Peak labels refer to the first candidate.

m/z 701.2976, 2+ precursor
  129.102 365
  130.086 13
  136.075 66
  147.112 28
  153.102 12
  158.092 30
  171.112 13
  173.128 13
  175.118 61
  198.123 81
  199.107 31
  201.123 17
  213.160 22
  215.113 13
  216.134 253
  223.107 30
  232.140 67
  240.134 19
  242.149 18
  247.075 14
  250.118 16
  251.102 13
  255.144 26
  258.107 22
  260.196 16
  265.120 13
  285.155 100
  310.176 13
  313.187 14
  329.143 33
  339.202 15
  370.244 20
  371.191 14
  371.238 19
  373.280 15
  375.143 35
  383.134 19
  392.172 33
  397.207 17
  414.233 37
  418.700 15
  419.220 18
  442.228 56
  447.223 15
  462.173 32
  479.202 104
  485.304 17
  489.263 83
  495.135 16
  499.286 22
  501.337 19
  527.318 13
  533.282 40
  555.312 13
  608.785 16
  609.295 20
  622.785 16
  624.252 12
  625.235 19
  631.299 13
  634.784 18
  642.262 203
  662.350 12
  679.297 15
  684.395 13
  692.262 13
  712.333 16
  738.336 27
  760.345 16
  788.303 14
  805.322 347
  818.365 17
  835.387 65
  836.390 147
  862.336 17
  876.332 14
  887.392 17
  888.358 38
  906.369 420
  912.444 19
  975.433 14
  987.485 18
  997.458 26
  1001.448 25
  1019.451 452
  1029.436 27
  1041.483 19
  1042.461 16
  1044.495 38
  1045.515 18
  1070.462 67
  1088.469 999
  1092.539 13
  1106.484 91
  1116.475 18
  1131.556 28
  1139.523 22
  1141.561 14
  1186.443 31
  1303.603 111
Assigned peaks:
  175.118 y1
  232.140 y2
  392.172 y3
  479.202 y4
  642.262 y5
  805.322 y6
  906.369 y7
  1019.451 y8
  1186.443 y9
  216.134 b2
  383.134 b3
  158.092 y1-NH3
  215.113 y2-NH3
  375.143 y3-NH3
  462.173 y4-NH3
  624.252 y5-H2O
  625.235 y5-NH3
  788.303 y6-NH3
  888.358 y7-H2O
  1001.448 y8-H2O
  1088.469 y9-H3PO4
  608.785 y10-H3PO4^2+
  198.123 b2-H2O
  199.107 b2-NH3
  285.155 b3-H3PO4
  499.286 b5-H3PO4
  662.350 b6-H3PO4
  912.444 b8-H3PO4
  223.107 internal YS-CO
  251.102 internal YS
  136.075 immonium Y
Candidate peptides:
1. SKS[+79.9663]LTYYSC[+57.0215]GR [98%]
Calculated mass: 1400.5796 Da | Explained intensity: 63% | Protein match: DUF4776 domain-containing protein (g.28630, A0A1B6FYN2) | Measured neutral mass: 1400.581 Da | Residues whose order the peaks leave open: S1-K2

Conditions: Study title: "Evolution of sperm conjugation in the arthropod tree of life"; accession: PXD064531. The study traces how sperm conjugation evolved across arthropods and uses comparative proteomics of spermatostyles (sperm conjugate structures) from true bugs to test for molecular convergence with beetles. Spermatostyles pooled from several males were prepared in two replicate samples per species, each split into four gel slices. Sample conditions: organism: Cuerna striata; material: spermatostyles (pooled from several males); extract: SDS-PAGE gel slice, in-gel tryptic digest; fraction: gel slice 2. Protease used: trypsin. These spectra were measured on Orbitrap Fusion Lumos.